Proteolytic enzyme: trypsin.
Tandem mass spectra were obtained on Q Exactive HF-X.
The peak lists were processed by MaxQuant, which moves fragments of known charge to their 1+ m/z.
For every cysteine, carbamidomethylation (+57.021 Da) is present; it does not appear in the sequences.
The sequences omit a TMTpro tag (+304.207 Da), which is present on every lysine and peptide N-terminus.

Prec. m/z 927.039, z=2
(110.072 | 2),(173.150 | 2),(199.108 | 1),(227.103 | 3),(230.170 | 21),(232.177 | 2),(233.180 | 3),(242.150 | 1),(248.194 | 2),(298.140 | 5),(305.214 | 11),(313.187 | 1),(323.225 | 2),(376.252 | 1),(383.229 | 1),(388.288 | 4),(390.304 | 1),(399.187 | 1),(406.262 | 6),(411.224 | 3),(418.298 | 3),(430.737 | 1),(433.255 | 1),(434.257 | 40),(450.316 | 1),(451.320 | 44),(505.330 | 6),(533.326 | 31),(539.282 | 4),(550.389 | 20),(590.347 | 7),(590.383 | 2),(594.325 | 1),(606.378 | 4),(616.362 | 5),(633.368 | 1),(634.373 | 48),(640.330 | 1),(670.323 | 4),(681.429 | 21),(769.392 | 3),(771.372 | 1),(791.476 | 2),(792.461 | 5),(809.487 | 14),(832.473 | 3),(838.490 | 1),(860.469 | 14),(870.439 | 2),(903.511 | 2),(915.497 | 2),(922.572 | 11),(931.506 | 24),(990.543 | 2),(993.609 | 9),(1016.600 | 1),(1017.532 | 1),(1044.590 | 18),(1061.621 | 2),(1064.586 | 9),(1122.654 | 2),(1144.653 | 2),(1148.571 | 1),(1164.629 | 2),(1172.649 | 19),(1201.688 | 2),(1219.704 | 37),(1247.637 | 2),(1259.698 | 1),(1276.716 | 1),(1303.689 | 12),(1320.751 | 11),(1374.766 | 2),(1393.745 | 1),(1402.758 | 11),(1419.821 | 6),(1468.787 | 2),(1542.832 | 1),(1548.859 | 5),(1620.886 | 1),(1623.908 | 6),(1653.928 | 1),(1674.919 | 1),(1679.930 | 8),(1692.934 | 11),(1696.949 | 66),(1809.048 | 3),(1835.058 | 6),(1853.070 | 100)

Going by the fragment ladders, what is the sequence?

In neutral form, the 2+ precursor at m/z 927.039 has a mass of 1852.063 Da.

y series, C-terminal residue first, counted from water plus a proton (19.018):
y1 451.320: +432.302 = K(+304.21)
y2 550.389: +99.069 = V
y3 681.429: +131.040 = M
y4 809.487: +128.058 = Q
y5 922.572: +113.085 = L/I
y6 993.609: +71.037 = A
y7 1122.654: +129.045 = E
y8 1219.704: +97.050 = P
y9 1320.751: +101.047 = T
y10 1419.821: +99.070 = V
Intact peptide (MH+) less the final y ion: 433.25 = E with the terminal +304.21

b ions in order from the N-terminus, measured from a proton (1.007):
b1 434.257: +433.250 = E with the terminal +304.21
b2 533.326: +99.069 = V
b3 634.373: +101.047 = T
b5 860.469: +226.096 = possibly E + P (order not shown)
b6 931.506: +71.037 = A
b7 1044.590: +113.084 = L/I
b8 1172.649: +128.059 = Q
b9 1303.689: +131.040 = M
b10 1402.758: +99.069 = V
MH+ - H2O - last b ion: 432.30 = K(+304.21)

Matched peptide: EVTPEALQMVK. Calculated mass: 1852.063 Da. The steps do not tell L from I, so the letters chosen there are not shown by the ladders.

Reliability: 0.99
Peaks accounted for:
- TP internal, 199.108
- PE internal, 227.103
- LQ internal, 242.150
- PEA internal, 298.140
- whole tag, 305.214
- ALQ internal, 313.187
- TPEA internal, 399.187
- a1, 406.262
- PEAL internal, 411.224
- b1, 434.257
- y1, 451.320
- a2, 505.330
- b2, 533.326
- PEALQ internal, 539.282
- y2, 550.389
- a3, 606.378
- b3-H2O, 616.362
- b3, 634.373
- PEALQM internal, 670.323
- y3, 681.429
- y4-H2O, 791.476
- y4-NH3, 792.461
- y4, 809.487
- a5, 832.473
- b5, 860.469
- a6, 903.511
- y5, 922.572
- b6, 931.506
- y6, 993.609
- a7, 1016.600
- b7, 1044.590
- y7, 1122.654
- a8, 1144.653
- b8, 1172.649
- y8-H2O, 1201.688
- y8, 1219.704
- b9, 1303.689
- y9, 1320.751
- a10, 1374.766
- b10, 1402.758
- y10, 1419.821
- p, 1853.070